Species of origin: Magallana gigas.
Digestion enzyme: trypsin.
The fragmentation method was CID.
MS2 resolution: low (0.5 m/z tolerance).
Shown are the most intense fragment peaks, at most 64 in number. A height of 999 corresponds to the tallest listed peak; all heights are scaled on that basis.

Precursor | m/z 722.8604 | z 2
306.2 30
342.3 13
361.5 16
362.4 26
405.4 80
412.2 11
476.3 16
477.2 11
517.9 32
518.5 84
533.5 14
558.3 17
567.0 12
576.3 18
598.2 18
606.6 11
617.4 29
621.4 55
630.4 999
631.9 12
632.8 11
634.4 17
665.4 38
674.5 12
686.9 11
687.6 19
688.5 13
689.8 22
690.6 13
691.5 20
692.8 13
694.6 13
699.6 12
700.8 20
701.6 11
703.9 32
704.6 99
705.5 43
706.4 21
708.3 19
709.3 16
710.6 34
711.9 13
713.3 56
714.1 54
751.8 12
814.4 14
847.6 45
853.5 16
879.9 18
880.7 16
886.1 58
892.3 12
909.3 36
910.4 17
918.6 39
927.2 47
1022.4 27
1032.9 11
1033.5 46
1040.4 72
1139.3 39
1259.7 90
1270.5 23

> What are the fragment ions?
y2 +MR = 306.2; y3 +V = 405.4; y4 +I = 518.5; y5 +V = 617.4; y7 +ET = 847.6; y8 +A = 918.6; y9 +D = 1033.5; y11 +PE = 1259.7; y11++ = 630.4; b9 = 927.2; b10 +I = 1040.4; b12 +VM = 1270.5; b9-H2O = 909.3; b10-H2O = 1022.4

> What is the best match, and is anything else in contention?
ANPEDAETVIVMR - 99%